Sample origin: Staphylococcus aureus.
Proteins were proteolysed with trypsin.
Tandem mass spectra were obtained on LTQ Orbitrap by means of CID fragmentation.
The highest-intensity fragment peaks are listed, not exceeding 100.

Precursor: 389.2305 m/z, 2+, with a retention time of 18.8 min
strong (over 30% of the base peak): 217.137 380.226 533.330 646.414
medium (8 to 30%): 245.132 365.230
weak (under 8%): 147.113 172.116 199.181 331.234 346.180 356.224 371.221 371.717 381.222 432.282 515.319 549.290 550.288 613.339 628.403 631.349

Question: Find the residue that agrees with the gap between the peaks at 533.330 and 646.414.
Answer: Observed difference: 113.084. Matching residue: leucine or isoleucine (L/I). Residue mass: 113.084.

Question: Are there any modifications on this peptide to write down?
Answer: No, none to report.

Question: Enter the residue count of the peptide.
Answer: Its length is 7 residues.

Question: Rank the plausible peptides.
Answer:
1. MLTTAIK, very high

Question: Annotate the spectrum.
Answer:
533.330,y5+
380.226,precursor-H2O++
217.137,a2+
646.414,y6+
245.132,b2+
432.282,y4+
628.403,y6-H2O+
346.180,b3+
631.349,b6+
515.319,y5-H2O+
613.339,b6-H2O+
147.113,y1+
331.234,y3+